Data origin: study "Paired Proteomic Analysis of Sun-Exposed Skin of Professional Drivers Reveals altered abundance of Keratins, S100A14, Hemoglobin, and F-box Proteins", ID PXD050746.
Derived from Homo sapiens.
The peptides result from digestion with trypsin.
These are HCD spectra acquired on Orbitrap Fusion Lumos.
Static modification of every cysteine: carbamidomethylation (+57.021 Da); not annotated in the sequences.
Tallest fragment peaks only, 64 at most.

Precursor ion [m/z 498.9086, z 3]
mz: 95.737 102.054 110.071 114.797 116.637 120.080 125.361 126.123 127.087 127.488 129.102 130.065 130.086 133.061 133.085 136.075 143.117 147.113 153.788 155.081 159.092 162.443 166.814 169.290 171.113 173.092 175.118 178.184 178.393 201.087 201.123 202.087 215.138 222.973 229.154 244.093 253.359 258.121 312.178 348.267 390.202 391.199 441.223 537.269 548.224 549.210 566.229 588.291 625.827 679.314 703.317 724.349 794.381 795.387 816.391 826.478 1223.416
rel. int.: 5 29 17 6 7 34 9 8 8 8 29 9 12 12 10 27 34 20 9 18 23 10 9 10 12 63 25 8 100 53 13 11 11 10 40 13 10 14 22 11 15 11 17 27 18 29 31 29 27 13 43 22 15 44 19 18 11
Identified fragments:
y1 +R	175.118
y2 +H	312.178
y3 +E	441.223
y4 +F	588.291
y5 +D	703.317
y6 +L	816.391
b2 +QD	244.093
b5 +HNA	566.229
b6 +I	679.314
b5-H2O	548.224
b5-NH3	549.210
Imm-E	102.054
Imm-H	110.071
Imm-F	120.080
First choice: QDHNAILDFEHR
Certainty: almost certain
Modifications: none
Formula: C64H95N21O21
Monoisotopic mass: 1493.7011 Da
Mass error: +1.9 ppm
Explained intensity: 29%
Protein match: Retroviral-like aspartic protease 1 (ASPRV1, Q53RT3)
Position in protein: 290-301
Measured neutral mass: 1493.704 Da
Cleavage: one end was not made by the enzyme
Residues whose order the peaks leave open: Q1-D2, H3-A5